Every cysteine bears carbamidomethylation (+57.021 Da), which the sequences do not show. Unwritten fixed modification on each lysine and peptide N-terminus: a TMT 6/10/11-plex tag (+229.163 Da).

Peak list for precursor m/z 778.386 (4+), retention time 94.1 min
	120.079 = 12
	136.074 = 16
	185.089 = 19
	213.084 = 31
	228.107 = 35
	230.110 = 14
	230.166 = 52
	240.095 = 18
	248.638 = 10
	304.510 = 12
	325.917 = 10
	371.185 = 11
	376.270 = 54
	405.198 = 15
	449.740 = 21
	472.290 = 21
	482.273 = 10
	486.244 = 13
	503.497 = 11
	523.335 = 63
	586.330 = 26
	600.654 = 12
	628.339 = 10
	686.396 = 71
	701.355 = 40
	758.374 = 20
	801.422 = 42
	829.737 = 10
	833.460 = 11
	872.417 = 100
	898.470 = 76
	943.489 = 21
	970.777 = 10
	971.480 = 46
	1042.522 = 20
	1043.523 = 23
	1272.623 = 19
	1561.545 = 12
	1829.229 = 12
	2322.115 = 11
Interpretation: IEGGN(deam)GNVATQQNSLEQLEPDYFK
Match probability: 90%
PTMs: deamidation on N5 | Chemical formula: C130[13C]8H214N32[15N]2O47 | Monoisotopic mass: 3109.5610 Da | Bond coverage: 12 of 23 | Protein: Receptor-binding cancer antigen expressed on SiSo cells (Ebag9, Q9D0V7) | Taxon: Mus musculus | Neutral mass: 3109.515 Da
Fragment assignments:
* 120.08 = imm F
* 136.07 = imm Y
* 185.09 = PD-CO internal
* 213.08 = PD internal
* 230.11 = TQ internal
* 230.17 = cleaved tag
* 371.19 = LEQ internal
* 376.27 = y(1)
* 449.74 = y(5)^2
* 472.29 = b(2)
* 523.34 = y(2)
* 586.33 = b(4)
* 686.40 = y(3)
* 701.36 = b(5)
* 758.37 = b(6)
* 801.42 = y(4)
* 872.42 = b(7)
* 898.47 = y(5)
* 943.49 = a(8)
* 971.48 = b(8)
* 1042.52 = b(9)
* 1043.52 = b(9) M+1

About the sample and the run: Source species: Mus musculus. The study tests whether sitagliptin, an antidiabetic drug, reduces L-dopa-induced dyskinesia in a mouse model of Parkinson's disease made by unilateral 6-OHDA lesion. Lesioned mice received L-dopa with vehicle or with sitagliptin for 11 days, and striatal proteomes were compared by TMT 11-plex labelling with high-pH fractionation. Conditions of this sample: run type: fraction series; material: striatum; mixed conditions: vehicle + L-dopa and sitagliptin + L-dopa; fraction: fraction 07. Protein digestion was performed with trypsin. Fragmentation was carried out by HCD, with Orbitrap Exploris 240 as the instrument.